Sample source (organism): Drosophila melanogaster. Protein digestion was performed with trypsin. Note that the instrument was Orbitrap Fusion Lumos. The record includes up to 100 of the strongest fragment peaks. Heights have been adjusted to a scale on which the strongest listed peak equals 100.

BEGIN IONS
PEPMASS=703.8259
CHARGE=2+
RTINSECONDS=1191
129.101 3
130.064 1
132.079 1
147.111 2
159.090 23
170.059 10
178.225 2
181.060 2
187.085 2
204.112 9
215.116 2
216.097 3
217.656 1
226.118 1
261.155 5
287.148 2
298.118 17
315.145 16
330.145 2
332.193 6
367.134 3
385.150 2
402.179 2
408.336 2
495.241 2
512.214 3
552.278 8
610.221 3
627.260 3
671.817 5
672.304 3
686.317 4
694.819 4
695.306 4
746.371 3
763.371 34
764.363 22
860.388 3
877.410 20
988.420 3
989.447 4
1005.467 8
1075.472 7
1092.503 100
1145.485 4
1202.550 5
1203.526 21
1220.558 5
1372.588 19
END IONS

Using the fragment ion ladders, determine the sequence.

The precursor is at m/z 703.8259, its charge is 2+, and its neutral mass is 1405.637 Da.

With water plus a proton (19.018) as the starting point, the y ladder from the C-terminus reads:
y1 147.111: +128.093 = K
y2 261.155: +114.044 = N
y3 332.193: +71.038 = A
y5 552.278: +220.085 = a gap (could be G + Y, in either order)
y7 763.371: +211.093 = a gap (could be N + P, in either order)
y8 877.410: +114.039 = N
y9 1005.467: +128.057 = Q
y10 1092.503: +87.036 = S
y11 1220.558: +128.055 = Q
From the last y ion to the intact peptide (MH+): 186.09 = W

b ions read from the N-terminal end; the starting point is a proton (1.007):
b2 315.145: +314.138 = a gap (could be Q + W, in either order)
b3 402.179: +87.034 = S
b 1075.472: +673.293 = an open gap
What remains between the final b ion and the whole peptide (MH+, less water)? 313.16 = an open gap

Combined: WQSQN{211.093}{220.085}ANK. These steps give only the mass of each gap.

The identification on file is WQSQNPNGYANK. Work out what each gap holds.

211.093 Da is PN, whose residues add up to 211.096.
220.085 Da is GY, whose residues add up to 220.085.
Whole peptide: calculated 1405.637 Da, measured 1405.637.

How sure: almost certain
Assigned peaks: {"y1-H2O": 129.101, "y1": 147.111, "Imm-W": 159.090, "QS internal": 216.097, "y2": 261.155, "a2": 287.148, "b2-NH3": 298.118, "b2": 315.145, "y3": 332.193, "b3-NH3": 385.150, "b3": 402.179, "y5": 552.278, "b5-NH3": 627.260, "precursor-H2O^2": 694.819, "precursor-NH3^2": 695.306, "y7": 763.371, "y8-NH3": 860.388, "y8": 877.410, "y9": 1005.467, "b9": 1075.472, "y10": 1092.503, "y11-H2O": 1202.550, "y11-NH3": 1203.526, "y11": 1220.558}